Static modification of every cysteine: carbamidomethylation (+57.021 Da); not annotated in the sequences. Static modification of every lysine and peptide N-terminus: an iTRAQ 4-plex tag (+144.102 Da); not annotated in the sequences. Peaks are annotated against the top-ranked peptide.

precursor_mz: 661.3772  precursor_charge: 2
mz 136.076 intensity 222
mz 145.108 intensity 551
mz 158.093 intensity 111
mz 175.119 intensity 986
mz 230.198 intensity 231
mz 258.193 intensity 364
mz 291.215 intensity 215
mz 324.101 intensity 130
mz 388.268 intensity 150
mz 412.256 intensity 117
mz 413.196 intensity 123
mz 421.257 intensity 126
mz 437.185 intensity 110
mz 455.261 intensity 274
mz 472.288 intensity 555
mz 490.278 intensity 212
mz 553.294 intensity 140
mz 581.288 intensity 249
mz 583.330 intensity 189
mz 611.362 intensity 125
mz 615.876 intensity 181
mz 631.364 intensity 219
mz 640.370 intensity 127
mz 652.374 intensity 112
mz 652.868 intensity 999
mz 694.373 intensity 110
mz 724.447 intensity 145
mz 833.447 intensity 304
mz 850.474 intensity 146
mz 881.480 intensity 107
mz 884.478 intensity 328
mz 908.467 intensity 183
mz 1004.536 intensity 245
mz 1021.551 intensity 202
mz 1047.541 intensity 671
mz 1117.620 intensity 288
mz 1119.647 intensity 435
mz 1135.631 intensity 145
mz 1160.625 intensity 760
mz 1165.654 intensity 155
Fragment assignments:
| m/z | ion |
|---|---|
| 136.076 | imm. Y |
| 145.108 | whole tag |
| 158.093 | y1-NH3 |
| 175.119 | y1 |
| 230.198 | a1 |
| 258.193 | b1 |
| 324.101 | YC internal |
| 421.257 | b2 |
| 437.185 | YCL internal |
| 455.261 | y4-NH3 |
| 472.288 | y4 |
| 553.294 | a3 |
| 581.288 | b3 |
| 611.362 | y5-NH3 |
| 652.374 | precursor-H2O^2+ |
| 652.868 | precursor-NH3^2+ |
| 694.373 | b4 |
| 724.447 | y6-NH3 |
| 833.447 | b5-NH3 |
| 850.474 | b5 |
| 884.478 | y7-NH3 |
| 1047.541 | y8-NH3 |
Plausible peptides:
- LYCLRPSLR (0.99)
Mods: only the fixed ones | Elemental formula: C56[13C]3H100N17[15N]O14S | Calculated mass: 1320.7458 Da | Precursor mass error: -4.5 ppm | Bond coverage: 6 of 8 | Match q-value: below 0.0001 | From protein: Outer dense fiber protein 1 (Odf1, Q61999) | Position in protein: 81-89 | Organism: Mus musculus | Order taken from the database: P6-L8

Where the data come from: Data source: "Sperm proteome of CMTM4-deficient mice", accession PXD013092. The origin of the sample is Mus musculus. Sample details: material: sperm; itraq mix: Cmtm4 knockout and wild type. The protease here was trypsin. What were the spectra measured on? Q Exactive.